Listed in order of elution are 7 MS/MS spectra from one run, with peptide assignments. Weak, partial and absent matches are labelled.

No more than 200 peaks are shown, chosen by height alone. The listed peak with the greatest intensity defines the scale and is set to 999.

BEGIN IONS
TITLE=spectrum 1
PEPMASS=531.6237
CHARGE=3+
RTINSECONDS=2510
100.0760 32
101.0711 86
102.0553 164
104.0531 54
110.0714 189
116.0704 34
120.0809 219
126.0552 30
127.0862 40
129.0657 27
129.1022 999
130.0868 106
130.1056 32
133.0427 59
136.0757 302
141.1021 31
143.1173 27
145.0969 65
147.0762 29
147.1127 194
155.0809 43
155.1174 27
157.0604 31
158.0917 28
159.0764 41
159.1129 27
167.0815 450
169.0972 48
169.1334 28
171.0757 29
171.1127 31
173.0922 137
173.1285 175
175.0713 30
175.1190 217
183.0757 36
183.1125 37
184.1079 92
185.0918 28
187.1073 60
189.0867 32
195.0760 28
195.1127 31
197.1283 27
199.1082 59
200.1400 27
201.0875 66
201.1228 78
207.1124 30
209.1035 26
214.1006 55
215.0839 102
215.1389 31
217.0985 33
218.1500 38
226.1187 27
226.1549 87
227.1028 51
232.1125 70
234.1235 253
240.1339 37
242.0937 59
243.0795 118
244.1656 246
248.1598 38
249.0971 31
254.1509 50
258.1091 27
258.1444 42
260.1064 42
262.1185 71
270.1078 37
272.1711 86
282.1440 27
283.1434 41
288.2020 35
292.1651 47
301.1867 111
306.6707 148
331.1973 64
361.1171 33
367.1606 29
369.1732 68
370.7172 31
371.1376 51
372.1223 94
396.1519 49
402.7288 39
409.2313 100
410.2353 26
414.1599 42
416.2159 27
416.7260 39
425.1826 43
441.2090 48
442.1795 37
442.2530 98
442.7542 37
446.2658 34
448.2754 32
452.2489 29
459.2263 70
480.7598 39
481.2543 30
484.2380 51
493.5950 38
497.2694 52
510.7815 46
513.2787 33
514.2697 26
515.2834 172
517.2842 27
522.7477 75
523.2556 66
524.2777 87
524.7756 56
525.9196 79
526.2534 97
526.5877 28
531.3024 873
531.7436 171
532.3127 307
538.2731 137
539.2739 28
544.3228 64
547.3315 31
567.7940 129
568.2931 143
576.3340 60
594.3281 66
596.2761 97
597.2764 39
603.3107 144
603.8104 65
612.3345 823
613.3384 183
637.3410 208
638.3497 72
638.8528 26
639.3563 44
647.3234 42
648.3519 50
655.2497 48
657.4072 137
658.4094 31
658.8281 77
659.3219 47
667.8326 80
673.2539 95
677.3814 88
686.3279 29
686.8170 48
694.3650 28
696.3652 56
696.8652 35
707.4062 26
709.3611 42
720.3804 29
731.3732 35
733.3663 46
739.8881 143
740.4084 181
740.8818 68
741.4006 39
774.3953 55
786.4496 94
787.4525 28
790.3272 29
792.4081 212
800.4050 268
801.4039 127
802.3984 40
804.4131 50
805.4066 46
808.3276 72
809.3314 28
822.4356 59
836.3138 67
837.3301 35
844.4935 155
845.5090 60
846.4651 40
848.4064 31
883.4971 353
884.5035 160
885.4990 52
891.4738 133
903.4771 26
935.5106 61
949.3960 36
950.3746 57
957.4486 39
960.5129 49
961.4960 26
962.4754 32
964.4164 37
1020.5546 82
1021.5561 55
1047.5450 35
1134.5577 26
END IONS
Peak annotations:
- Q immonium, 101.0711
- E immonium, 102.0553
- H immonium, 110.0714
- y1-NH3, 158.0917
- a2, 173.1285
- y1, 175.1190
- b2-H2O, 183.1125
- b2, 201.1228
- y2, 288.2020
- y7++, 442.2530
- y7++ 13C, 442.7542
- b8-H2O++, 459.2263
- y12+++, 493.5950
- y8++, 510.7815
- y4, 544.3228
- y5, 657.4072
- y5 13C, 658.4094
- y11++, 696.3652
- y11++ 13C, 696.8652
- b6, 709.3611
- y12-NH3++, 731.3732
- y12++, 739.8881
- y6, 786.4496
- y6 13C, 787.4525
- y7, 883.4971
- y7 13C, 884.5035
- y7 13C2, 885.4990
- y8, 1020.5546
- y8 13C, 1021.5561
Top hit: ISDKQHPELQQIR isolated at M+1 - near certain, 99%
Mods: none | Molecular formula: C68H114N22O22 | Cleavages seen: 9 of 12 | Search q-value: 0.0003

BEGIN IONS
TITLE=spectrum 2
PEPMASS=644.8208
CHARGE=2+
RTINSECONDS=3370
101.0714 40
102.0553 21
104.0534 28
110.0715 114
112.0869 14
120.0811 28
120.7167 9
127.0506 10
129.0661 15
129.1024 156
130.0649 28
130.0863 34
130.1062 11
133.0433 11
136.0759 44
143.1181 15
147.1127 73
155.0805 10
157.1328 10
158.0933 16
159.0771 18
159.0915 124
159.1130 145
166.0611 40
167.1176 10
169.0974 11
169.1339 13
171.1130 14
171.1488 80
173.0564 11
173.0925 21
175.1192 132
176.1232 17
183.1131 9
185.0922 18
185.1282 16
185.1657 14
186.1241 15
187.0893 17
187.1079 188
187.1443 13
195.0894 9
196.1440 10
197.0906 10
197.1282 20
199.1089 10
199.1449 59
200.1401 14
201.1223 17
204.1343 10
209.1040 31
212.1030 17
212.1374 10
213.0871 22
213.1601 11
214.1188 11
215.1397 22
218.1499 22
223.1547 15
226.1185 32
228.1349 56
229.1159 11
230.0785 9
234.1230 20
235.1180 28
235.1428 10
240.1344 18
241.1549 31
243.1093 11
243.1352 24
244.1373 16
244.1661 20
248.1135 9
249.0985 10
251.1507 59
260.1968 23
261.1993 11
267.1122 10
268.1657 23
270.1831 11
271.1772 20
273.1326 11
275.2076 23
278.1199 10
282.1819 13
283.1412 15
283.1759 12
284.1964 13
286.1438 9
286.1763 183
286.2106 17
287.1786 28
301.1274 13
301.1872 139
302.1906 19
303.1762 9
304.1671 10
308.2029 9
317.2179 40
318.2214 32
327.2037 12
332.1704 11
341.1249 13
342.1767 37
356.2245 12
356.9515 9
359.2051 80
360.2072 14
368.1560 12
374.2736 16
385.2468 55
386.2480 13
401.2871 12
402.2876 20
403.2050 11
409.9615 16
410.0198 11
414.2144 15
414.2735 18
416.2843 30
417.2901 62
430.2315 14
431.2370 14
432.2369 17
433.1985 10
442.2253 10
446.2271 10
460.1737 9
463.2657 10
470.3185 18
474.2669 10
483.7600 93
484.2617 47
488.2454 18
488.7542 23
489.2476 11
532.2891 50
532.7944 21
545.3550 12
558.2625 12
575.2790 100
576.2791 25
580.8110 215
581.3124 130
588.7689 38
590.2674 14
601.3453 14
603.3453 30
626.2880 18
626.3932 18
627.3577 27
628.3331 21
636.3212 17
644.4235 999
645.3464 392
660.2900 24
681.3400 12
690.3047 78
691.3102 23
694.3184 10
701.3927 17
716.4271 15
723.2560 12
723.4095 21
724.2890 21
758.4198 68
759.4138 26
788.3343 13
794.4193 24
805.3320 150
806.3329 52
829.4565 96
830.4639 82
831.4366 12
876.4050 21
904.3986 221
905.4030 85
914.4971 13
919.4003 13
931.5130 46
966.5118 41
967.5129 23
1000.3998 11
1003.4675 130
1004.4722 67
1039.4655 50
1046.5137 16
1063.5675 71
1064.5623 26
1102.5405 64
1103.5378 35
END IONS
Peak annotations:
- R-NH3 immonium, 112.0869
- y1-NH3, 158.0933
- a2, 159.1130
- b2-H2O, 169.0974
- y1, 175.1192
- y1 13C, 176.1232
- b2, 187.1079
- b3-H2O, 268.1657
- b3, 286.1763
- b3 13C, 287.1786
- y3-NH3, 342.1767
- y3, 359.2051
- y3 13C, 360.2072
- b4, 385.2468
- b4 13C, 386.2480
- y4, 488.2454
- y4 13C, 489.2476
- y5, 575.2790
- y5 13C, 576.2791
- y6, 690.3047
- y6 13C, 691.3102
- y7, 805.3320
- y7 13C, 806.3329
- y8, 904.3986
- y8 13C, 905.4030
- y9, 1003.4675
- y9 13C, 1004.4722
- y10, 1102.5405
- y10 13C, 1103.5378
Top hit: SVVVVDDST[+27.9949]PSR - likely, 80%; SVVVVDDS[+27.9949]TPSR - long shot, 10%
The peaks do not settle the modification site.

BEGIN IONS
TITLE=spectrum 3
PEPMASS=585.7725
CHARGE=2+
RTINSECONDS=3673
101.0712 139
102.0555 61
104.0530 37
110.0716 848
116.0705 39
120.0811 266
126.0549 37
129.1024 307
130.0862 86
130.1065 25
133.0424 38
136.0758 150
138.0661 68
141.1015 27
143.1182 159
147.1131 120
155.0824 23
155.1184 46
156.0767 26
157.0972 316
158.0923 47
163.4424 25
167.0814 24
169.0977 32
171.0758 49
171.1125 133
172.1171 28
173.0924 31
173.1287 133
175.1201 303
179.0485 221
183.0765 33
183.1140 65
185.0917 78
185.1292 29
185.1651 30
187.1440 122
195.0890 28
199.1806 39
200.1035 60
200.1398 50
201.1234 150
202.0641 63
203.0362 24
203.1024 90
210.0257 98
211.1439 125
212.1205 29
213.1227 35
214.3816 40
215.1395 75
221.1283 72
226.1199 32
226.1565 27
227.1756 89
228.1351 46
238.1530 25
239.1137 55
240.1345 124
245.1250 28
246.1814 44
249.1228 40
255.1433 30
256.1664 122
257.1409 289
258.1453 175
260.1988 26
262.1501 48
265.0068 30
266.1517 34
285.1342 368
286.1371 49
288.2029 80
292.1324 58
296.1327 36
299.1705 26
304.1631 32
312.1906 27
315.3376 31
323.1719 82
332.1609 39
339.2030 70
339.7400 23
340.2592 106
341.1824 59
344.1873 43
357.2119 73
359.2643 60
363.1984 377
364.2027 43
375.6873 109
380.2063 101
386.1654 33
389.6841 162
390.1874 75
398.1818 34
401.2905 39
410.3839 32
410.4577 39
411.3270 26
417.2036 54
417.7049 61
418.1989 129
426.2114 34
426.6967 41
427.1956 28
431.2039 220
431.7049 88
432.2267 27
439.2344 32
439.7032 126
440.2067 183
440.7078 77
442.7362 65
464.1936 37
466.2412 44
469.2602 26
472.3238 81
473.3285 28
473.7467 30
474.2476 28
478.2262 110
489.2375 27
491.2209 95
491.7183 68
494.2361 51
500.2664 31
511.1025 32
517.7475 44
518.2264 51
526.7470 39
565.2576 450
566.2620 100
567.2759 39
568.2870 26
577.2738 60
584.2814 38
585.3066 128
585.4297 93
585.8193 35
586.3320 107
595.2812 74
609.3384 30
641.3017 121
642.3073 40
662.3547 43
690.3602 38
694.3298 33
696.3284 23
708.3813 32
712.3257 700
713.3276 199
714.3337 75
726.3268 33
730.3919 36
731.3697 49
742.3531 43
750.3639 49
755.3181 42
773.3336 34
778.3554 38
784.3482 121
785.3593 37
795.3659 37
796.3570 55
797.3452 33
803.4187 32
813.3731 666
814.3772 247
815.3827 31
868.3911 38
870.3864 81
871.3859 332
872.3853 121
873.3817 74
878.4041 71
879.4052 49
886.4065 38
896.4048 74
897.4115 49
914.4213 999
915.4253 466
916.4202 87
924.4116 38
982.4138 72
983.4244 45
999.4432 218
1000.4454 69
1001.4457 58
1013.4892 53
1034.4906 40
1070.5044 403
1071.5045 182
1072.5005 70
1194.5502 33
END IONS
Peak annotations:
- H immonium, 110.0716
- F immonium, 120.0811
- C(cam) immonium, 133.0424
- y1, 179.0485
- a2, 257.1409
- b2, 285.1342
- b2 13C, 286.1371
- y2, 292.1324
- GHT internal, 296.1327
- b3-H2O, 380.2063
- b7++, 389.6841
- b7++ 13C, 390.1874
- b8-H2O++, 431.2039
- b8-H2O++ 13C, 431.7049
- b8++, 440.2067
- b8++ 13C, 440.7078
- b4, 469.2602
- b6, 641.3017
- b6 13C, 642.3073
- a7, 750.3639
- y7-H2O, 755.3181
- b7, 778.3554
- y8-H2O, 868.3911
- y8, 886.4065
Top hit: HFIADGHTLC[+57.0215] - toss-up, 45%

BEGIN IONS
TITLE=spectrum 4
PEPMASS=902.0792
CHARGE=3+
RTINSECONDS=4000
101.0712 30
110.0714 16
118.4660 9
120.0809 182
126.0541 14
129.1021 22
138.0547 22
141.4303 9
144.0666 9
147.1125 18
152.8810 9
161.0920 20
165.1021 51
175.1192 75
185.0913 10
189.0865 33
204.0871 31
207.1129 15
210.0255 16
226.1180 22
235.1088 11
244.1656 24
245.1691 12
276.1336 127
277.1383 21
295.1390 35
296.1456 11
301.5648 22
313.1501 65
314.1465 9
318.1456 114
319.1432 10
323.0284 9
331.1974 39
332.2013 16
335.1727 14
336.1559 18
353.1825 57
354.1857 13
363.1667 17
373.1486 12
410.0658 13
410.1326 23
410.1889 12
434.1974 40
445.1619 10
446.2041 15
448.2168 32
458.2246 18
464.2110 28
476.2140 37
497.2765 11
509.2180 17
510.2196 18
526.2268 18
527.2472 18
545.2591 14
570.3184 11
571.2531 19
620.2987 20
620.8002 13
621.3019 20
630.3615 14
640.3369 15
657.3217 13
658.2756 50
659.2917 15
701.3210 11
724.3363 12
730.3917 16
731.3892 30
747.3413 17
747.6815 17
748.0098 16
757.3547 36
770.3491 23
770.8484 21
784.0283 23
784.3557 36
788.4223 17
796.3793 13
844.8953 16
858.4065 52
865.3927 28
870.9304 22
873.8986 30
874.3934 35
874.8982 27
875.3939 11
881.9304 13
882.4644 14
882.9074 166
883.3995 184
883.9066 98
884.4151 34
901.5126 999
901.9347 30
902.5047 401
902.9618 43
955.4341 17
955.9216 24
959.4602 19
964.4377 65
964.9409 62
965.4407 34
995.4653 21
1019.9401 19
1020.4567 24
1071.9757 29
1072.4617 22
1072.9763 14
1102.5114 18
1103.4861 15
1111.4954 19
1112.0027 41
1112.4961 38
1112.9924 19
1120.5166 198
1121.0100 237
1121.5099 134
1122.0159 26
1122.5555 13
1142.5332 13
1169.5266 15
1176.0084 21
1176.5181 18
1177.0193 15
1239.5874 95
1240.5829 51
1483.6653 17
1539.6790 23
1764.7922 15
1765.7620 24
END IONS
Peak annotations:
- Q immonium, 101.0712
- H immonium, 110.0714
- F immonium, 120.0809
- a2, 161.0920
- y1, 175.1192
- PS internal, 185.0913
- b2, 189.0865
- SF-CO internal, 207.1129
- QP internal, 226.1180
- SF internal, 235.1088
- FQ internal, 276.1336
- FQ internal 13C, 277.1383
- QPS-H2O internal, 295.1390
- QPS-H2O internal 13C, 296.1456
- QPS internal, 313.1501
- b3-H2O, 318.1456
- b3, 336.1559
- SFQ internal, 363.1667
- y4, 434.1974
- b4-H2O, 446.2041
- b4, 464.2110
- PSQY internal, 476.2140
- PQGNE internal, 526.2268
- y5, 571.2531
- y11++, 620.2987
- y11++ 13C, 620.8002
- PSQYPQ internal, 701.3210
- y7, 757.3547
- y14++, 770.3491
- y14++ 13C, 770.8484
- y8, 858.4065
- y16-H2O++, 873.8986
- y16-NH3++, 874.3934
- y16-NH3++ 13C, 874.8982
- y16-NH3++ 13C2, 875.3939
- y16++, 882.9074
- y17-H2O++, 955.4341
- y17-NH3++, 955.9216
- y17++, 964.4377
- y17++ 13C, 964.9409
- y17++ 13C2, 965.4407
- y9, 995.4653
- y18-NH3++, 1019.9401
- y19++, 1071.9757
- y20-H2O++, 1111.4954
- y20-NH3++, 1112.0027
- y20-NH3++ 13C, 1112.4961
- y20-NH3++ 13C2, 1112.9924
- y20++, 1120.5166
- y20++ 13C, 1121.0100
- y20++ 13C2, 1121.5099
- y20++ 13C3, 1122.0159
- y10, 1142.5332
- y11, 1239.5874
- y11 13C, 1240.5829
- y14, 1539.6790
- y16, 1764.7922
Top hit: TSFQPSQYPQGNEPFHTVSHGSDR isolated at M+1 - near certain, 99%
Mods: none | Molecular formula: C117H167N35O40 | Cleavages seen: 15 of 23 | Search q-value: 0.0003

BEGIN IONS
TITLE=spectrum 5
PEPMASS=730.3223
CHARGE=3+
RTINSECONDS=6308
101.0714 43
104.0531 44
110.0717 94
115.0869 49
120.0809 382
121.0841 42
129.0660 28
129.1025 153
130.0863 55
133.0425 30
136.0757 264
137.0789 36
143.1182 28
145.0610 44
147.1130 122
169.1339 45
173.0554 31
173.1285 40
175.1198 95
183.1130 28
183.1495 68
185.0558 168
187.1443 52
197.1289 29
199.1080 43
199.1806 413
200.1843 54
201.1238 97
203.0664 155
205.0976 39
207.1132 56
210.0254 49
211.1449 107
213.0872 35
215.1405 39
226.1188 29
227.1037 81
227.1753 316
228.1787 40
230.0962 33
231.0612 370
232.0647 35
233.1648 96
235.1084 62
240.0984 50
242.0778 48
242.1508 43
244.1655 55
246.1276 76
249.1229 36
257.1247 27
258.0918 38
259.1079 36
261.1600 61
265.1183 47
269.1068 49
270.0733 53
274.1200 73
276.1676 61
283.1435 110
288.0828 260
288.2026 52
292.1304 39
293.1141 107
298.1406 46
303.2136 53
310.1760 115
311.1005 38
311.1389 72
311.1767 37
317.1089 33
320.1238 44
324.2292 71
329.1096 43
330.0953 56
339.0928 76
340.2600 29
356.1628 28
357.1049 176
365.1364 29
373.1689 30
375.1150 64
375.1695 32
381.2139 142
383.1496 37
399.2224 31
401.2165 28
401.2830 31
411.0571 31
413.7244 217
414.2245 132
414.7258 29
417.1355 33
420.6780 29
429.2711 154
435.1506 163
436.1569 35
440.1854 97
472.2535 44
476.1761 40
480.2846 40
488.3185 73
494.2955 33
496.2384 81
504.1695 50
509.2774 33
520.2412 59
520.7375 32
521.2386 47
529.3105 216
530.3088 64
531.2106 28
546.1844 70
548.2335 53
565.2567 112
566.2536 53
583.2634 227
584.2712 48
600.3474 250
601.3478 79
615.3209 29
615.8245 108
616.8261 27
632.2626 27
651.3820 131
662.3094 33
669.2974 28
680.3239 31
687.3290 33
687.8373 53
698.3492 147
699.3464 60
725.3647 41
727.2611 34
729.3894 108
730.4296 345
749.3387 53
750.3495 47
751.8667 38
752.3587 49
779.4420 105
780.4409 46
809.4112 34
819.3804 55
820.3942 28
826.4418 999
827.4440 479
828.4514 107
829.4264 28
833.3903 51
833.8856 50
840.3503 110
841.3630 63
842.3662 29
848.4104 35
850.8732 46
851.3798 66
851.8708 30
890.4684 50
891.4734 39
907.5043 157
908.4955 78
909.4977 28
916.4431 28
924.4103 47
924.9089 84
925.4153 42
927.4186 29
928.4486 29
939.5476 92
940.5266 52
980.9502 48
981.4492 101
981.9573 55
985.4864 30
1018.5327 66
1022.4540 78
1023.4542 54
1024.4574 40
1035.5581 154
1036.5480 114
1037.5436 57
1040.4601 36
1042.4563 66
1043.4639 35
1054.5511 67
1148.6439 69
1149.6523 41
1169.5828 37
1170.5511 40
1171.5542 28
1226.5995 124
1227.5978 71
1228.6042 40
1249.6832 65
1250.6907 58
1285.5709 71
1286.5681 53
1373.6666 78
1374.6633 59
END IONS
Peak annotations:
- F immonium, 120.0809
- F immonium 13C, 121.0841
- y1-H2O, 129.1025
- y1-NH3, 130.0863
- Y immonium, 136.0757
- Y immonium 13C, 137.0789
- y1, 147.1130
- a2, 203.0664
- b2, 231.0612
- b2 13C, 232.0647
- b3-H2O, 270.0733
- GSF-H2O internal, 274.1200
- b3, 288.0828
- GSF internal, 292.1304
- PEA internal, 298.1406
- y2, 303.2136
- FGD internal, 320.1238
- b4-H2O, 357.1049
- b4, 375.1150
- y7++, 413.7244
- y7++ 13C, 414.2245
- y7++ 13C2, 414.7258
- FGDD internal, 435.1506
- FGDD internal 13C, 436.1569
- b5-H2O, 504.1695
- y4, 529.3105
- y4 13C, 530.3088
- y5, 600.3474
- y5 13C, 601.3478
- y13++, 751.8667
- y7-NH3, 809.4112
- y7, 826.4418
- y7 13C, 827.4440
- y7 13C2, 828.4514
- y14++, 833.3903
- y14++ 13C, 833.8856
- y9-H2O, 1036.5480
- y9-H2O 13C, 1037.5436
- y9, 1054.5511
- y10, 1169.5828
- y11, 1226.5995
- y11 13C, 1227.5978
- y11 13C2, 1228.6042
- y12, 1373.6666
- y12 13C, 1374.6633
Top hit: DDGSFYEFGDDIPEAPERK isolated at M+2 - near certain, 99%
Mods: none | Molecular formula: C96H135N23O36 | Cleavages seen: 14 of 18 | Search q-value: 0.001

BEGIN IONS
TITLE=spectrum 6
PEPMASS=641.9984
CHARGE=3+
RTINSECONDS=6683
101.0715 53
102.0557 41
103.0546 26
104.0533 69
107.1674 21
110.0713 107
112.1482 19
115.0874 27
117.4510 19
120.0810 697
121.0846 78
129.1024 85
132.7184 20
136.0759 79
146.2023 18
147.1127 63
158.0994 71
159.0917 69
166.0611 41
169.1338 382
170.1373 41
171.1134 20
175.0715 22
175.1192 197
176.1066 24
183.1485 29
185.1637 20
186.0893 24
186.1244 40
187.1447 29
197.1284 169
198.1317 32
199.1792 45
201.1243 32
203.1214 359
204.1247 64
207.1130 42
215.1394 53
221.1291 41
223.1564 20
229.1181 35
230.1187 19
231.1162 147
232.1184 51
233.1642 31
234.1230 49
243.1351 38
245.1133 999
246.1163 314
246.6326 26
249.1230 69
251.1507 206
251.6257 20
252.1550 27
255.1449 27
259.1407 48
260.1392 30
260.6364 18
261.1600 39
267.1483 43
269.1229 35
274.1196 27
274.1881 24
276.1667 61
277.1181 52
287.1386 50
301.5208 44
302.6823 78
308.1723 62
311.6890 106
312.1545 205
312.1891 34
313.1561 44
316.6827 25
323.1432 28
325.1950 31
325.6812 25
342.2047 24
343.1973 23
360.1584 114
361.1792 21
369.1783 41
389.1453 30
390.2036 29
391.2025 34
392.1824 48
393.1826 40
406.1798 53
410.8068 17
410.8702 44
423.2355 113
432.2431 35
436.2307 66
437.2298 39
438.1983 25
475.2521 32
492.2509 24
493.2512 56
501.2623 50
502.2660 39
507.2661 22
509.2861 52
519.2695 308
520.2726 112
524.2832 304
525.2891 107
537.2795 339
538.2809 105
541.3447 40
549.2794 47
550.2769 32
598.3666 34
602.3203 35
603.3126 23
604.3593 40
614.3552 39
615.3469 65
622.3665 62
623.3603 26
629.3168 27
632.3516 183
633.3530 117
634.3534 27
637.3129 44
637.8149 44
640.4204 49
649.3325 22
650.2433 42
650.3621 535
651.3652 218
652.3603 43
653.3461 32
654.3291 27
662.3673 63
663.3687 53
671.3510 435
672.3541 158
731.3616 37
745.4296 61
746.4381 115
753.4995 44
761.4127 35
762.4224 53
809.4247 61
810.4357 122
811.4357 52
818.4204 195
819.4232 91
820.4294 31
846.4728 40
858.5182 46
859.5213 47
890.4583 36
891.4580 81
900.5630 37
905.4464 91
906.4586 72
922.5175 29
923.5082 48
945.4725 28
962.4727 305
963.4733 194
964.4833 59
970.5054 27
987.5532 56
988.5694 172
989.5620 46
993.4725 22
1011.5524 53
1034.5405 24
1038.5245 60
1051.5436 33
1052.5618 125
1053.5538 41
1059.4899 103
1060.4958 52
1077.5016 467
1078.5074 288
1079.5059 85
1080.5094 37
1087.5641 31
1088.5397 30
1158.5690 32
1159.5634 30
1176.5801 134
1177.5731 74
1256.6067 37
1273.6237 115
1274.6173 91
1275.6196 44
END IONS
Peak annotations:
- Q immonium, 101.0715
- H immonium, 110.0713
- F immonium, 120.0810
- F immonium 13C, 121.0846
- PV-CO internal, 169.1338
- PV-CO internal 13C, 170.1373
- y1, 175.1192
- GQ internal, 186.0893
- TI-CO internal, 187.1447
- PV internal, 197.1284
- PV internal 13C, 198.1317
- TI internal, 215.1394
- FT-CO internal, 221.1291
- a2, 223.1564
- FT internal, 249.1230
- b2, 251.1507
- b2 13C, 252.1550
- y2-NH3, 259.1407
- b5-H2O++, 260.1392
- y2, 276.1667
- b3, 308.1723
- PVD internal, 312.1545
- PVD internal 13C, 313.1561
- b6-H2O++, 316.6827
- b6++, 325.6812
- QTI internal, 343.1973
- PVDG internal, 369.1783
- y3, 423.2355
- b4, 436.2307
- b4 13C, 437.2298
- a5, 509.2861
- b5-H2O, 519.2695
- b5-H2O 13C, 520.2726
- y4, 524.2832
- y4 13C, 525.2891
- b5, 537.2795
- b5 13C, 538.2809
- a6, 622.3665
- b6-H2O, 632.3516
- b6-H2O 13C, 633.3530
- b6-H2O 13C2, 634.3534
- y11++, 637.3129
- y11++ 13C, 637.8149
- b6, 650.3621
- b6 13C, 651.3652
- y5-H2O, 653.3461
- y5-NH3, 654.3291
- y5, 671.3510
- y5 13C, 672.3541
- y6, 818.4204
- y6 13C, 819.4232
- y6 13C2, 820.4294
- y7, 905.4464
- y8, 962.4727
- y8 13C, 963.4733
- y8 13C2, 964.4833
- y9-H2O, 1059.4899
- y9-H2O 13C, 1060.4958
- y9, 1077.5016
- y9 13C, 1078.5074
- y9 13C2, 1079.5059
- y9 13C3, 1080.5094
- b11-H2O, 1087.5641
- b11-NH3, 1088.5397
- y10-H2O, 1158.5690
- y10-H2O 13C, 1159.5634
- y10, 1176.5801
- y10 13C, 1177.5731
- y11-NH3, 1256.6067
- y11, 1273.6237
- y11 13C, 1274.6173
- y11 13C2, 1275.6196
Top hit: IHGQTIPVDGSFFTFTR isolated at M+1 - near certain, 99%
Mods: none | Molecular formula: C89H131N23O25 | Cleavages seen: 15 of 16 | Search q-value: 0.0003

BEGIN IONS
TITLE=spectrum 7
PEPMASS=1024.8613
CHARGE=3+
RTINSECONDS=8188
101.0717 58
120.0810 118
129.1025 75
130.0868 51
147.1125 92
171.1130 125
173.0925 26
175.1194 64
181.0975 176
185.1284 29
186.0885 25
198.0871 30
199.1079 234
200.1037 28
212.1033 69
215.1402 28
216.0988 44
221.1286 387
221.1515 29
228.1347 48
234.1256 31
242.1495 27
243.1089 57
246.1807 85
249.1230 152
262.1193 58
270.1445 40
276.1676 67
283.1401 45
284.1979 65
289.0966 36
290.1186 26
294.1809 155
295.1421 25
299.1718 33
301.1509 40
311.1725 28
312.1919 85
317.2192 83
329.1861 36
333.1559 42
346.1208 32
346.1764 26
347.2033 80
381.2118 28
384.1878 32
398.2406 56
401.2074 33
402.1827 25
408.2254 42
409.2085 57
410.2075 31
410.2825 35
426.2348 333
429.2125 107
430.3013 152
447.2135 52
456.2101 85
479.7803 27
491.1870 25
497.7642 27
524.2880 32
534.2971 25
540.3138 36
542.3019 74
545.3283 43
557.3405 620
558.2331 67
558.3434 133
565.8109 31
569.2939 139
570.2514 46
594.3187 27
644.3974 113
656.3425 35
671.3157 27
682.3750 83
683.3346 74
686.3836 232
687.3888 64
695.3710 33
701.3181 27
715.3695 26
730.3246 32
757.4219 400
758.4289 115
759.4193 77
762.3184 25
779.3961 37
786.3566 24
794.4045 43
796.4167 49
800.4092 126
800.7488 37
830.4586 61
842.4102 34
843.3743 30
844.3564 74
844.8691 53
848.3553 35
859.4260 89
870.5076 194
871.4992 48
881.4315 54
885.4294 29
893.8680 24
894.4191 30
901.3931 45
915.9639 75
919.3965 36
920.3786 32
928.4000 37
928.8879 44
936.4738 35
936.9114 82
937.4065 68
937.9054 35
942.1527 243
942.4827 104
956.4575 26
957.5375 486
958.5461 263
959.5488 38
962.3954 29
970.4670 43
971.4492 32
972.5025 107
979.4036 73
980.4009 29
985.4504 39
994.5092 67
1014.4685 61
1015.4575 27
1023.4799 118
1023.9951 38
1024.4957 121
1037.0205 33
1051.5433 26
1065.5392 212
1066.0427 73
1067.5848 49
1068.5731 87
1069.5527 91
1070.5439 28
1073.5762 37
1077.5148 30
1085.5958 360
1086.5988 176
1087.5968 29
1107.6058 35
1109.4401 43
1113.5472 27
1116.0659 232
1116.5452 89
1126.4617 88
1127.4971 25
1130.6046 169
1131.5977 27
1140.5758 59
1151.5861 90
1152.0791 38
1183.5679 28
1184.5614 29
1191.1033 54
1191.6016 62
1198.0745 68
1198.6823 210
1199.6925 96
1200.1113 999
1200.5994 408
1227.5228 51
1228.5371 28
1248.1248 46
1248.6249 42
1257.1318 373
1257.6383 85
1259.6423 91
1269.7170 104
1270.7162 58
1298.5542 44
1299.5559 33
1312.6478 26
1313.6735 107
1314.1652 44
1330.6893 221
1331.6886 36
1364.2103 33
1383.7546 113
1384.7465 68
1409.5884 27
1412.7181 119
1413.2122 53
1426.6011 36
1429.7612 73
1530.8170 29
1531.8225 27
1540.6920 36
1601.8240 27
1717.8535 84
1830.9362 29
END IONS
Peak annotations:
- Q immonium, 101.0717
- F immonium, 120.0810
- y1-H2O, 129.1025
- y1-NH3, 130.0868
- y1, 147.1125
- a2, 221.1286
- y2, 246.1807
- b2, 249.1230
- PAT internal, 270.1445
- NPA internal, 283.1401
- LAV internal, 284.1979
- PTI-H2O internal, 294.1809
- QVA internal, 299.1718
- GDK internal, 301.1509
- PTI internal, 312.1919
- y3, 317.2192
- b3, 346.1764
- NPAT internal, 384.1878
- IC[+57.0215]Q internal, 402.1827
- PTIN internal, 426.2348
- b4-H2O, 429.2125
- y4, 430.3013
- y9++, 479.7803
- b5-H2O, 542.3019
- y5, 545.3283
- y11++, 565.8109
- PATGE[+14.0157]V internal, 569.2939
- y6, 644.3974
- b6-H2O, 656.3425
- y14++, 715.3695
- y7, 759.4193
- y15++, 779.3961
- y8, 830.4586
- y16++, 859.4260
- y17++, 915.9639
- y27+++, 942.1527
- y27+++ 13C, 942.4827
- y19++, 1037.0205
- y20++, 1065.5392
- y20++ 13C, 1066.0427
- y10, 1073.5762
- b21-NH3++, 1113.5472
- y21++, 1116.0659
- y11, 1130.6046
- y22++, 1151.5861
- y22++ 13C, 1152.0791
- y23-H2O++, 1191.1033
- y23-H2O++ 13C, 1191.6016
- y23++, 1200.1113
- y24-H2O++, 1248.1248
- y24-H2O++ 13C, 1248.6249
- y24++, 1257.1318
- y24++ 13C, 1257.6383
- y12, 1259.6423
- y25++, 1313.6735
- y25++ 13C, 1314.1652
- y13, 1330.6893
- y13 13C, 1331.6886
- y26++, 1364.2103
- y27++, 1412.7181
- y27++ 13C, 1413.2122
- y14, 1429.7612
- y16, 1717.8535
- y17, 1830.9362
Top hit: TFPTINPATGE[+14.0157]VIC[+57.0215]QVAEGDKADVDLAVK - likely, 80%

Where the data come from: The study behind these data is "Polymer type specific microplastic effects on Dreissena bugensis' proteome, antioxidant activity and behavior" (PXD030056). Sample species: Dreissena rostriformis bugensis. The sample: material: digestive gland. The protease used was trypsin. MS/MS acquired on Q Exactive HF-X.